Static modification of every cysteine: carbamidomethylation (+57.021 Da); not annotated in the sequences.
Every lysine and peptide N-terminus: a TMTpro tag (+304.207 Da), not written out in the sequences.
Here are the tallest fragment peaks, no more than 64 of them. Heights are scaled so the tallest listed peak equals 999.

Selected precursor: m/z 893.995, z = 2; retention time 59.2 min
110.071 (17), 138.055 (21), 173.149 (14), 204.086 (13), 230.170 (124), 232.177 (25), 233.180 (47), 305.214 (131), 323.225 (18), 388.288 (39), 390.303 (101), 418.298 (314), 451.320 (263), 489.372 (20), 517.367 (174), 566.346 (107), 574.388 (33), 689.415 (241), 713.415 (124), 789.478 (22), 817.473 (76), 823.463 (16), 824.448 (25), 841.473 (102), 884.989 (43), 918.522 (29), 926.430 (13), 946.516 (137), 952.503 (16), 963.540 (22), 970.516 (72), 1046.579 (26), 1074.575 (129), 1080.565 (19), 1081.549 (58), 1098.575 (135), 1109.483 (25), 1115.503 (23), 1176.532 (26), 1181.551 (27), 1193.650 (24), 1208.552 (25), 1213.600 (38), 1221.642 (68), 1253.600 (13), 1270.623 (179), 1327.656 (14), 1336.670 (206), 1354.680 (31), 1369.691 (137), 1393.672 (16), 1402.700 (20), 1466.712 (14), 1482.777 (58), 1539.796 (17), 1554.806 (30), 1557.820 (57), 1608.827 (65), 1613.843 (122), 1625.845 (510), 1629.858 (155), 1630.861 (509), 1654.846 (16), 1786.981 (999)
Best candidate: LVGDQEQFDK
Estimated confidence: firm
Molecular formula: C67[13C]14H129N15[15N]4O25 | Theoretical neutral mass: 1785.9758 Da | Backbone bonds with an ion: 9 of 9 | Source protein: Aminopeptidase B (Rnpep, O09175) | Position in protein: 427-436 | Precursor neutral mass: 1785.975 Da | Specificity: one end was not made by the enzyme
Peak labels:
110.071 17 unassigned
138.055 21 unassigned
173.149 14 unassigned
204.086 13 unassigned
230.170 124 unassigned
232.177 25 unassigned
233.180 47 unassigned
305.214 131 intact tag
323.225 18 unassigned
388.288 39 unassigned
390.303 101 a1
418.298 314 b1
451.320 263 y1
489.372 20 a2
517.367 174 b2
566.346 107 y2
574.388 33 b3
689.415 241 b4
713.415 124 y3
789.478 22 a5
817.473 76 b5
823.463 16 y4-18
824.448 25 y4-17
841.473 102 y4
884.989 43 precursor-18(2+)
918.522 29 a6
926.430 13 unassigned
946.516 137 b6
952.503 16 y5-18
963.540 22 unassigned
970.516 72 y5
1046.579 26 a7
1074.575 129 b7
1080.565 19 y6-18
1081.549 58 y6-17
1098.575 135 y6
1109.483 25 unassigned
1115.503 23 unassigned
1176.532 26 unassigned
1181.551 27 unassigned
1193.650 24 a8
1208.552 25 unassigned
1213.600 38 y7
1221.642 68 b8
1253.600 13 y8-17
1270.623 179 y8
1327.656 14 unassigned
1336.670 206 b9
1354.680 31 unassigned
1369.691 137 y9
1393.672 16 unassigned
1402.700 20 unassigned
1466.712 14 unassigned
1482.777 58 unassigned
1539.796 17 unassigned
1554.806 30 unassigned
1557.820 57 unassigned
1608.827 65 unassigned
1613.843 122 unassigned
1625.845 510 unassigned
1629.858 155 unassigned
1630.861 509 unassigned
1654.846 16 unassigned
1786.981 999 precursor

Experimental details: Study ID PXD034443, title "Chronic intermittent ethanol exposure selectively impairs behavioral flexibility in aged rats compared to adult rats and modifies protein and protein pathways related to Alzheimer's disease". Organism: Rattus norvegicus. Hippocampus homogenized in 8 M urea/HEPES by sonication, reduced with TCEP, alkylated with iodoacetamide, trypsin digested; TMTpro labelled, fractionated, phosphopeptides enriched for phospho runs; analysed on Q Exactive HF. Experimental condition: material: hippocampus; time: young adult (8 weeks old at start); tmt mix: ethanol gavage and water gavage rats; fraction: 22. Protein cleavage by trypsin. Acquisition instrument: Q Exactive HF.